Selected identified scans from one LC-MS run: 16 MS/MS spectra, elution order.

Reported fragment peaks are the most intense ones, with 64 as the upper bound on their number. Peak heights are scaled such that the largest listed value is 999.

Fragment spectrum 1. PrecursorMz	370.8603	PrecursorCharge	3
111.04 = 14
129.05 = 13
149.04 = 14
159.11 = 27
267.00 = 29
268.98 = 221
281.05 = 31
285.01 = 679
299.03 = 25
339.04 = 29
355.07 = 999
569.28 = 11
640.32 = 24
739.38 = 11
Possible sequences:
* SVANVAEHQR - 90%
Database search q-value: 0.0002; Protein: Epidermal growth factor receptor kinase substrate 8 (EPS8, Q12929)
Ions assigned:
| m/z | ion |
|---|---|
| 569.28 | y4+ |
| 640.32 | y5+ |
| 739.38 | y6+ |
| 159.11 | a2+ |

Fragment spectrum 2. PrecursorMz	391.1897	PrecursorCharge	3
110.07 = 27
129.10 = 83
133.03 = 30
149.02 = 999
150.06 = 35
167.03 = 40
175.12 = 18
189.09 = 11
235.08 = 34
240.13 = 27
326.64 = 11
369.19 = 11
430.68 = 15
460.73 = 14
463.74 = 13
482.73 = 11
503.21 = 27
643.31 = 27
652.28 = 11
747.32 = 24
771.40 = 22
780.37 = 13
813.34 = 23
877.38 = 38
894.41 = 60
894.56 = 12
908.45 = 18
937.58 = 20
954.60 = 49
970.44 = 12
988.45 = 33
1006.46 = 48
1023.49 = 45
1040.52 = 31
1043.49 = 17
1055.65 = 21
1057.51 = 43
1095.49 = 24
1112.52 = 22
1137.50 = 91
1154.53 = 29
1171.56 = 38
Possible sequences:
* NHDREIEKM - 90%
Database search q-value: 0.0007; Protein: Exocyst complex component 6B (EXOC6B, Q9Y2D4)
Ions assigned:
| m/z | ion |
|---|---|
| 150.06 | y1+ |
| 460.73 | y7++ |
| 1057.51 | y8+ |
| 652.28 | b5+ |
| 326.64 | b5++ |
| 894.41 | b7+ |
| 235.08 | b2-NH3+ |
| 877.38 | b7-NH3+ |
| 1171.56 | parent+ |
| 110.07 | imm(H) |

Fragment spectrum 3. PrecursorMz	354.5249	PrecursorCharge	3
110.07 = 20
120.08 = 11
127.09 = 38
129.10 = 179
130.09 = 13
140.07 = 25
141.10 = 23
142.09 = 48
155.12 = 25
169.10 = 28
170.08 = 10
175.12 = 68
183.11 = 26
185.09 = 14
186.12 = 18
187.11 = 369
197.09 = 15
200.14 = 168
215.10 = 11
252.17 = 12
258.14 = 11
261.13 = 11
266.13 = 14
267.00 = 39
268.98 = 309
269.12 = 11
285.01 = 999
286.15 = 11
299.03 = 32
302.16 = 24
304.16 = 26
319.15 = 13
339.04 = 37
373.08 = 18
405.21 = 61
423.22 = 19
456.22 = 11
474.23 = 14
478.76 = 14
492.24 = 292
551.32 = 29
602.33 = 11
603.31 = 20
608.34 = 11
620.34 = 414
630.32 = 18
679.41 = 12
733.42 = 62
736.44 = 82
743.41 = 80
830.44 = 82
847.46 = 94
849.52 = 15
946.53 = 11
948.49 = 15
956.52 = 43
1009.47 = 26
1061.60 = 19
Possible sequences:
* DVNIKSTER - 99%
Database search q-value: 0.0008; Protein: Synaptosomal-associated protein 29 (SNAP29, O95721)
Ions assigned:
| m/z | ion |
|---|---|
| 175.12 | y1+ |
| 304.16 | y2+ |
| 405.21 | y3+ |
| 492.24 | y4+ |
| 620.34 | y5+ |
| 733.42 | y6+ |
| 847.46 | y7+ |
| 946.53 | y8+ |
| 215.10 | b2+ |
| 286.15 | y2-H2O+ |
| 474.23 | y4-H2O+ |
| 602.33 | y5-H2O+ |
| 603.31 | y5-NH3+ |
| 302.16 | y5-NH3++ |
| 830.44 | y7-NH3+ |
| 197.09 | b2-H2O+ |
| 187.11 | a2+ |

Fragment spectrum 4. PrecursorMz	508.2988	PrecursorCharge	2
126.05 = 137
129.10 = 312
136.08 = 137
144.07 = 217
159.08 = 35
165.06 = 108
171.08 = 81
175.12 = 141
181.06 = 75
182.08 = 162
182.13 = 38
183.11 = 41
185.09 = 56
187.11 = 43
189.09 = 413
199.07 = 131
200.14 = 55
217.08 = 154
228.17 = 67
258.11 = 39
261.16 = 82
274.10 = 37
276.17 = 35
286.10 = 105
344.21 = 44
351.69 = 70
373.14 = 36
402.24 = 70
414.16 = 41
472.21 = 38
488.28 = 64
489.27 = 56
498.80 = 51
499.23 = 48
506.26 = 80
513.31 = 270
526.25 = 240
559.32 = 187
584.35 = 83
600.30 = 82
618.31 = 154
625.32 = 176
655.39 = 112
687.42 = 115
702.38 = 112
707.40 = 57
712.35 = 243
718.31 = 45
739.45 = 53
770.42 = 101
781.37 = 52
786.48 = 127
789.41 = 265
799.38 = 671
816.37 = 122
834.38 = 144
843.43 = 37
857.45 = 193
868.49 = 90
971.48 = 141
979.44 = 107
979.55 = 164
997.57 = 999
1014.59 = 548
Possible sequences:
* QTVKALAER - 90%
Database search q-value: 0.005; Protein: Laminin subunit beta-2 (LAMB2, P55268)
Ions assigned:
| m/z | ion |
|---|---|
| 175.12 | y1+ |
| 488.28 | y4+ |
| 559.32 | y5+ |
| 687.42 | y6+ |
| 344.21 | y6++ |
| 786.48 | y7+ |

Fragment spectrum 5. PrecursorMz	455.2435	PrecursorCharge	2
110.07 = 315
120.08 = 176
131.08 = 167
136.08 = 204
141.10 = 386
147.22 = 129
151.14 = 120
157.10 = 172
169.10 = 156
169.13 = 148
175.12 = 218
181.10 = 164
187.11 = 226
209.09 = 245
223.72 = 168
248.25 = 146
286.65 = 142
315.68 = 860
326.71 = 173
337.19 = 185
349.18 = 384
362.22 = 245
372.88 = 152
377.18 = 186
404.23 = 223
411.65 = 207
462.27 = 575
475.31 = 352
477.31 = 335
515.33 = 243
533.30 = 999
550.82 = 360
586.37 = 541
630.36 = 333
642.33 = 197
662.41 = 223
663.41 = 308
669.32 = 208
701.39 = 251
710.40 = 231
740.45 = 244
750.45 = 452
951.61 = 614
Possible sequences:
* [Gln->pyro-Glu]-QPPAASSLR - 98%
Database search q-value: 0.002; Protein: Myosin phosphatase Rho-interacting protein (MPRIP, Q6WCQ1)
Ions assigned:
| m/z | ion |
|---|---|
| 175.12 | y1+ |
| 462.27 | y4+ |
| 533.30 | y5+ |
| 701.39 | y7+ |
| 209.09 | b2+ |
| 377.18 | b4+ |
| 181.10 | a2+ |

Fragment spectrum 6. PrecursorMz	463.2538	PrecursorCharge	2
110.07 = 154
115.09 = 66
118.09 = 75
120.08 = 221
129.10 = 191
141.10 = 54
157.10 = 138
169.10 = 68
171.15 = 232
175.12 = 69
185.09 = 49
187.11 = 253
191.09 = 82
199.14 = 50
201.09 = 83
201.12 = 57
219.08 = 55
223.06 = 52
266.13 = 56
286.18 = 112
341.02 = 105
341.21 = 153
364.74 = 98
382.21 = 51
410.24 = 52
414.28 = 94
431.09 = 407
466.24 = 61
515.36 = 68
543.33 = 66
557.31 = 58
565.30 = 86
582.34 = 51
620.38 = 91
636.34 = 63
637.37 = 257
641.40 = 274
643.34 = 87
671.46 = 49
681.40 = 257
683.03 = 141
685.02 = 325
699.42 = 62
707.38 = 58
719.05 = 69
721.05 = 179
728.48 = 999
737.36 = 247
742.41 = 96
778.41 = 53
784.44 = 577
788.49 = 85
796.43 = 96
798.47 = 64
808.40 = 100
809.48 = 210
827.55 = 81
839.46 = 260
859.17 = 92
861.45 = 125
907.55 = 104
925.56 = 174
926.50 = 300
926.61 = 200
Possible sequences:
* KPPSPISEA - 85%
* other - 15%
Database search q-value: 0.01; Protein: Stathmin-2 (STMN2, Q93045)
Ions assigned:
| m/z | ion |
|---|---|
| 410.24 | b4+ |
| 620.38 | b6+ |
| 201.09 | y2-H2O+ |

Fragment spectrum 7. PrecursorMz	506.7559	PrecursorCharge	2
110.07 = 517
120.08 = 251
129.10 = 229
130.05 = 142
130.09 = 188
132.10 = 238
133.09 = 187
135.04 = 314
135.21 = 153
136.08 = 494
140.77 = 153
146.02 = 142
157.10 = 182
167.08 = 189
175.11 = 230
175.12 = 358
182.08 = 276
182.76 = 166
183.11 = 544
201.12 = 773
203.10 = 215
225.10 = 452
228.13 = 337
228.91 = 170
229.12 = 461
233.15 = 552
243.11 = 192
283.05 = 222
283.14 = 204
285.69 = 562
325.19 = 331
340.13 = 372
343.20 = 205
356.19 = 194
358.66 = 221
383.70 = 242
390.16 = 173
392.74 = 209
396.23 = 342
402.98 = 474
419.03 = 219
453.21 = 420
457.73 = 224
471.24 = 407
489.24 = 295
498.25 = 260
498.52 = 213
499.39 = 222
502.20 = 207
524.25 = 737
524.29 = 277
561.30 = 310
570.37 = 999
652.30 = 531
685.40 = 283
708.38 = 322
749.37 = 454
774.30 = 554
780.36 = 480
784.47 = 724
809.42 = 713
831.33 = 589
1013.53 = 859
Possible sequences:
* SHDIAQQTL - 99%
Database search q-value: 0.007; Protein: Ankyrin repeat and fibronectin type-III domain-containing protein 1 (ANKFN1, Q8N957)
Ions assigned:
| m/z | ion |
|---|---|
| 132.10 | y1+ |
| 233.15 | y2+ |
| 225.10 | b2+ |
| 340.13 | b3+ |
| 453.21 | b4+ |
| 524.25 | b5+ |
| 652.30 | b6+ |
| 780.36 | b7+ |
| 343.20 | y3-H2O+ |
| 498.25 | parent-NH3++ |
| 110.07 | imm(H) |

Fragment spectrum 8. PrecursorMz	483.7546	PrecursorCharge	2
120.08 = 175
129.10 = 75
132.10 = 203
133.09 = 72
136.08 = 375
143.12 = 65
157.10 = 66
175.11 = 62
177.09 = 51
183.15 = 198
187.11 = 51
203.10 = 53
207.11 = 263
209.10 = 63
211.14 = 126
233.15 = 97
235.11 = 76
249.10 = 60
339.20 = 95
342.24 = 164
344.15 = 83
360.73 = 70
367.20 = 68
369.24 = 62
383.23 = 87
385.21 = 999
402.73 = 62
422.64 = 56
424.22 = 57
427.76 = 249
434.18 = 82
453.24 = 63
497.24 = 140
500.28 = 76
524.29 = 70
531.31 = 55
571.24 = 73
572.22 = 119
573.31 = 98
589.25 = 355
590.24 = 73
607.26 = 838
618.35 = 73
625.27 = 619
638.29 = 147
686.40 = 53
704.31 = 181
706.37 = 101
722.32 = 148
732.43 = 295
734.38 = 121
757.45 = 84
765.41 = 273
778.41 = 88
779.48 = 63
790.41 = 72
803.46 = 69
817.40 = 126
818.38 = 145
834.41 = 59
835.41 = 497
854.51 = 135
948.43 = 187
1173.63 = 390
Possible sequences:
* QHANSSPLL - 90%
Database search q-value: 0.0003; Protein: Roundabout homolog 4 (ROBO4, Q8WZ75)
Ions assigned:
| m/z | ion |
|---|---|
| 132.10 | y1+ |
| 342.24 | y3+ |
| 625.27 | b6+ |
| 722.32 | b7+ |
| 835.41 | b8+ |
| 249.10 | b2-NH3+ |
| 434.18 | b4-NH3+ |
| 607.26 | b6-H2O+ |
| 704.31 | b7-H2O+ |
| 817.40 | b8-H2O+ |
| 818.38 | b8-NH3+ |
| 385.21 | int SSPL |

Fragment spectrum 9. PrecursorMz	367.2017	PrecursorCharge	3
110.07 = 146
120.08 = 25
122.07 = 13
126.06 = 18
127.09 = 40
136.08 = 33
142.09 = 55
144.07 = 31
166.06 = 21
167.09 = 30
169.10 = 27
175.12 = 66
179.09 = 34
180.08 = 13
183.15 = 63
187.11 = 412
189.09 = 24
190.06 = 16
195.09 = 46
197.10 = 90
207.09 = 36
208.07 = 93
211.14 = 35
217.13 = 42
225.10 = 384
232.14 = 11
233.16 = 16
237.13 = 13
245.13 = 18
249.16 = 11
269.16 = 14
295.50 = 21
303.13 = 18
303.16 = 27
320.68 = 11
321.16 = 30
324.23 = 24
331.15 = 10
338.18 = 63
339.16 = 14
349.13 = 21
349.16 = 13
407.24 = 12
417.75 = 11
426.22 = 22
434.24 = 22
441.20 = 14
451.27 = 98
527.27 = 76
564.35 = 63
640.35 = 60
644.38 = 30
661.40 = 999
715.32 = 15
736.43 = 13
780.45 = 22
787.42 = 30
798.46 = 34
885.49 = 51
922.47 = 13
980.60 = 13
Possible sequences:
* DVSHPIIYR - 99%
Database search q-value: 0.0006; Protein: Protein fem-1 homolog B (FEM1B, Q9UK73)
Ions assigned:
| m/z | ion |
|---|---|
| 175.12 | y1+ |
| 338.18 | y2+ |
| 451.27 | y3+ |
| 564.35 | y4+ |
| 661.40 | y5+ |
| 798.46 | y6+ |
| 885.49 | y7+ |
| 321.16 | y2-NH3+ |
| 434.24 | y3-NH3+ |
| 644.38 | y5-NH3+ |
| 187.11 | a2+ |
| 183.15 | int PI-CO |
| 197.10 | int SH-CO |
| 207.09 | int SH-H2O |
| 211.14 | int PI |
| 225.10 | int SH |
| 324.23 | int PII |
| 110.07 | imm(H) |
| 136.08 | imm(Y) |
Apparently also in the isolation window: DTPFLTGHGR/3 at m/z 367.52, with y2+ 232.14, y4+ 426.22, y5+ 527.27, y6+ 640.35, y7+ 787.42

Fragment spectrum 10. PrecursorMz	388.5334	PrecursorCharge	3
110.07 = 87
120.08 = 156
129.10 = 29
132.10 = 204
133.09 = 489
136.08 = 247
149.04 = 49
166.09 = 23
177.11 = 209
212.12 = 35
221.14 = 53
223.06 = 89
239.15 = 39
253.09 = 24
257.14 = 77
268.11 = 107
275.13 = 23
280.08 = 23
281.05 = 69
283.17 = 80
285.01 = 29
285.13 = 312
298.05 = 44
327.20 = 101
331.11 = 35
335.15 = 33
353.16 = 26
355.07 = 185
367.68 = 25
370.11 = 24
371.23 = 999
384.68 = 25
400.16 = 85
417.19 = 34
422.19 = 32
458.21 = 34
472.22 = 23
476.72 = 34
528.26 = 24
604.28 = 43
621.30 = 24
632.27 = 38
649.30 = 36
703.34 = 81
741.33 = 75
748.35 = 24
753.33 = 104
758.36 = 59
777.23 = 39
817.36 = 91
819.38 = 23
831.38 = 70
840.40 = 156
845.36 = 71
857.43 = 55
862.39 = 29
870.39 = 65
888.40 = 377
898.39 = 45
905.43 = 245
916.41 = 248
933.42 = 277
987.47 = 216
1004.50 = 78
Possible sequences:
* FHDKYGNAVL - 99%
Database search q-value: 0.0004
Ions assigned:
| m/z | ion |
|---|---|
| 132.10 | y1+ |
| 285.13 | b2+ |
| 400.16 | b3+ |
| 528.26 | b4+ |
| 748.35 | b6+ |
| 862.39 | b7+ |
| 933.42 | b8+ |
| 845.36 | b7-NH3+ |
| 916.41 | b8-NH3+ |
| 458.21 | b8-H2O++ |
| 257.14 | a2+ |
| 905.43 | a8+ |
| 110.07 | imm(H) |
| 120.08 | imm(F) |
| 136.08 | imm(Y) |

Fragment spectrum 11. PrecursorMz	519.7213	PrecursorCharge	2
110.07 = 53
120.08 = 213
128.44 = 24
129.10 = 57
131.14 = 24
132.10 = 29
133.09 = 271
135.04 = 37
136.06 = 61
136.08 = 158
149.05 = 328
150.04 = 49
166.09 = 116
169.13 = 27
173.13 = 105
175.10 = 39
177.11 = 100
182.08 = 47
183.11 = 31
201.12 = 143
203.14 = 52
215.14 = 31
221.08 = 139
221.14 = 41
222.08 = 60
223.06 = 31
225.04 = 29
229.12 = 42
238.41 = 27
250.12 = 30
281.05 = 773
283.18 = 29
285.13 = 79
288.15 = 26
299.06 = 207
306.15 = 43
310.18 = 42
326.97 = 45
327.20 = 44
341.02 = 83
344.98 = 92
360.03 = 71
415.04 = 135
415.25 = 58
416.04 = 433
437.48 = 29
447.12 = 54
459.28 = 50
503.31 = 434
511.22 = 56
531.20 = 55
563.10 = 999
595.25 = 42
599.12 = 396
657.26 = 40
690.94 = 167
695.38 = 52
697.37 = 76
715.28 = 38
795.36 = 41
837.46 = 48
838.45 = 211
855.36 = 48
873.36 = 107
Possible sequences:
* FHMDPSGTF - 90%
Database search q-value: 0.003; Protein: Proteasome subunit alpha type-5 (PSMA5, P28066)
Ions assigned:
| m/z | ion |
|---|---|
| 166.09 | y1+ |
| 285.13 | b2+ |
| 531.20 | b4+ |
| 873.36 | b8+ |
| 306.15 | y3-H2O+ |
| 110.07 | imm(H) |
| 120.08 | imm(F) |

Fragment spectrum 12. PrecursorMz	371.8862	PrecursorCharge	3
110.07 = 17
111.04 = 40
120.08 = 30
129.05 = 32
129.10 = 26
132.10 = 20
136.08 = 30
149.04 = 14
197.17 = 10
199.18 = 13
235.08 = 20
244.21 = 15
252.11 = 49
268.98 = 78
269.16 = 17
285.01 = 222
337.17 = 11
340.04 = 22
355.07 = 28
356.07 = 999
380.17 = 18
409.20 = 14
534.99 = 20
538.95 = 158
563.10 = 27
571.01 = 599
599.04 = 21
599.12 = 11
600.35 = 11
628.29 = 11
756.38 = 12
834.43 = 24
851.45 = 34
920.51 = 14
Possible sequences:
* NHQFTKLLI - 90%
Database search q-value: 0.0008; Protein: E3 ubiquitin-protein ligase DTX3L (DTX3L, Q8TDB6)
Ions assigned:
| m/z | ion |
|---|---|
| 132.10 | y1+ |
| 252.11 | b2+ |
| 380.17 | b3+ |
| 628.29 | b5+ |
| 756.38 | b6+ |
| 235.08 | b2-NH3+ |
| 851.45 | b7-H2O+ |
| 110.07 | imm(H) |
| 120.08 | imm(F) |

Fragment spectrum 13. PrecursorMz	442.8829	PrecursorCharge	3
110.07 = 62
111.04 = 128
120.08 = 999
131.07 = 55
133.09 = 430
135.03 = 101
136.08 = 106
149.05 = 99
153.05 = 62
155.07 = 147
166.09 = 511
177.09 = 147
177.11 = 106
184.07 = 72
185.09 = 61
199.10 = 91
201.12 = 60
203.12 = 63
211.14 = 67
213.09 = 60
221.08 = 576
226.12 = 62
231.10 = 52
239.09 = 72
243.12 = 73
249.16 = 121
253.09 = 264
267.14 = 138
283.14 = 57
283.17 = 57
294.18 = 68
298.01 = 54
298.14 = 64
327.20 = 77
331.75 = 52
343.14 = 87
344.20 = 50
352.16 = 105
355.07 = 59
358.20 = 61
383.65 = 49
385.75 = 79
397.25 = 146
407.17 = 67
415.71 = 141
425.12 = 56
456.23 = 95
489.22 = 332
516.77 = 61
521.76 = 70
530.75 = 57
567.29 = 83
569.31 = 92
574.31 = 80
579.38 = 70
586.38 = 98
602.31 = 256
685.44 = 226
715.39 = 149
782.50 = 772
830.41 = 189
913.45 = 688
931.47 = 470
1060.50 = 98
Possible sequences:
* DHVHILDTETF - 99%
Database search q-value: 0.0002; Protein: Kelch domain-containing protein 2 (KLHDC2, Q9Y2U9)
Ions assigned:
| m/z | ion |
|---|---|
| 166.09 | y1+ |
| 267.14 | y2+ |
| 253.09 | b2+ |
| 352.16 | b3+ |
| 489.22 | b4+ |
| 602.31 | b5+ |
| 715.39 | b6+ |
| 358.20 | b6++ |
| 830.41 | b7+ |
| 415.71 | b7++ |
| 931.47 | b8+ |
| 1060.50 | b9+ |
| 530.75 | b9++ |
| 913.45 | b8-H2O+ |
| 521.76 | b9-H2O++ |
| 574.31 | a5+ |
| 213.09 | int TE-H2O |
| 231.10 | int TE |
| 110.07 | imm(H) |
| 120.08 | imm(F) |

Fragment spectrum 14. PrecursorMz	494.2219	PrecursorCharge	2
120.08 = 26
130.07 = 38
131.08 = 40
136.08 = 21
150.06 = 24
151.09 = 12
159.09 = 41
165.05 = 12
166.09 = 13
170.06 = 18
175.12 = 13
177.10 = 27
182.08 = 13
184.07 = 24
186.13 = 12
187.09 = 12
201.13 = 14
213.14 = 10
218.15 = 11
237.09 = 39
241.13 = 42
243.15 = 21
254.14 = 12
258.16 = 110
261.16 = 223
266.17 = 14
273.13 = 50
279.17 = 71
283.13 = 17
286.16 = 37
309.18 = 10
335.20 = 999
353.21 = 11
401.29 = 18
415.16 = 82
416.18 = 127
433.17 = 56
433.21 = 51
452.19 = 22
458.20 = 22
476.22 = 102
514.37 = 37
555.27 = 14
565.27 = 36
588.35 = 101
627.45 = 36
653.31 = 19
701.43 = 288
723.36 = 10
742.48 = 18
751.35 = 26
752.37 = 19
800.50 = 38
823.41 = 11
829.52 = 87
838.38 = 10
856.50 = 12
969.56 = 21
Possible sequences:
* AHDGALWSM - 90%
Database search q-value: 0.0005; Protein: WD repeat-containing protein 3 (WDR3, Q9UNX4)
Ions assigned:
| m/z | ion |
|---|---|
| 150.06 | y1+ |
| 237.09 | y2+ |
| 452.19 | b5+ |
| 565.27 | b6+ |
| 751.35 | b7+ |
| 838.38 | b8+ |
| 723.36 | a7+ |
| 159.09 | imm(W) |

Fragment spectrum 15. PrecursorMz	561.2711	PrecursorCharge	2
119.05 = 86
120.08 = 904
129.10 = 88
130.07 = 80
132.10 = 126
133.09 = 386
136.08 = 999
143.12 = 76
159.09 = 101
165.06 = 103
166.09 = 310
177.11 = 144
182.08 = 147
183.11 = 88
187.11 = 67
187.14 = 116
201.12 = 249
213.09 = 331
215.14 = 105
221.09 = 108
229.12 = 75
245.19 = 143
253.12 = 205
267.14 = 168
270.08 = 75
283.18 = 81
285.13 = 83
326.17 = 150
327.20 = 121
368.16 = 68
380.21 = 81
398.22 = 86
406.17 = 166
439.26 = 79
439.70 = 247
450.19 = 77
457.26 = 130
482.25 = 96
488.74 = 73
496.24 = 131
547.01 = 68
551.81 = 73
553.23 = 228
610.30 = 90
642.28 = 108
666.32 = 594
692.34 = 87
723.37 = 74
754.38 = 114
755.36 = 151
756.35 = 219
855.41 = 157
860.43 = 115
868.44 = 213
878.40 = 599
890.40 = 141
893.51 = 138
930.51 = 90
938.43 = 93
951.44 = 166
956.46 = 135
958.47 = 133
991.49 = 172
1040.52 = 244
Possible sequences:
* YGFMKEVTF - 99%
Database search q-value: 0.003; Protein: Sushi, von Willebrand factor type A, EGF and pentraxin domain-containing protein 1 (SVEP1, Q4LDE5)
Ions assigned:
| m/z | ion |
|---|---|
| 166.09 | y1+ |
| 267.14 | y2+ |
| 754.38 | y6+ |
| 958.47 | y8+ |
| 221.09 | b2+ |
| 368.16 | b3+ |
| 756.35 | b6+ |
| 855.41 | b7+ |
| 956.46 | b8+ |
| 938.43 | b8-H2O+ |
| 120.08 | imm(F) |
| 136.08 | imm(Y) |

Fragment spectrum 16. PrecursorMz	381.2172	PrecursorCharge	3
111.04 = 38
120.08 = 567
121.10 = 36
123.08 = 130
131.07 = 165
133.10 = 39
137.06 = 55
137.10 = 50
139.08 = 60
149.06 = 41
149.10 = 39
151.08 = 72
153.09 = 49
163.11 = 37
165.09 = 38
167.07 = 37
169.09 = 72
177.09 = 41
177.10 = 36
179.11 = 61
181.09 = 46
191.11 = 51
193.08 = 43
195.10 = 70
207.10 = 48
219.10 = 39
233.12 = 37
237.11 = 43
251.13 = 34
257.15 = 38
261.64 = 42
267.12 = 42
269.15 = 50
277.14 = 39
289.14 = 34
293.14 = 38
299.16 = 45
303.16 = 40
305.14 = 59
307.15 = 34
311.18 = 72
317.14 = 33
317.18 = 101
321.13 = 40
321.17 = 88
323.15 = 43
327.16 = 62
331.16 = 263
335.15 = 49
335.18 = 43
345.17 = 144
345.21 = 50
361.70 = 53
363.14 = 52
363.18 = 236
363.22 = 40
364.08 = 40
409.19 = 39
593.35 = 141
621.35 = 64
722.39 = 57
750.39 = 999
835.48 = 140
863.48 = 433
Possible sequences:
* HRDIVELLF - 95%
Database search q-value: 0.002; Protein: Ankyrin repeat domain-containing protein 50 (ANKRD50, Q9ULJ7)
Ions assigned:
| m/z | ion |
|---|---|
| 409.19 | b3+ |
| 261.64 | b4++ |
| 621.35 | b5+ |
| 311.18 | b5++ |
| 750.39 | b6+ |
| 863.48 | b7+ |
| 277.14 | b2-NH3+ |
| 139.08 | b2-NH3++ |
| 593.35 | a5+ |
| 722.39 | a6+ |
| 835.48 | a7+ |
| 120.08 | imm(F) |

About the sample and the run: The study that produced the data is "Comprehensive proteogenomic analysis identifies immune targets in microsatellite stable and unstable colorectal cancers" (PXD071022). Sample organism: Homo sapiens. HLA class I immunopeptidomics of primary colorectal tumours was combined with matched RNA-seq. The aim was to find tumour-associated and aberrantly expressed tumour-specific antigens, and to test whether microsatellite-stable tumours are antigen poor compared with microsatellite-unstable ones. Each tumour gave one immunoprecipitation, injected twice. Sample conditions: material: primary tumor tissue (colon); clinical group: colorectal adenocarcinoma; extract: HLA class I peptides (W6/32 immunoprecipitation). Undigested sample; no protease applied. The data come from Orbitrap Ascend.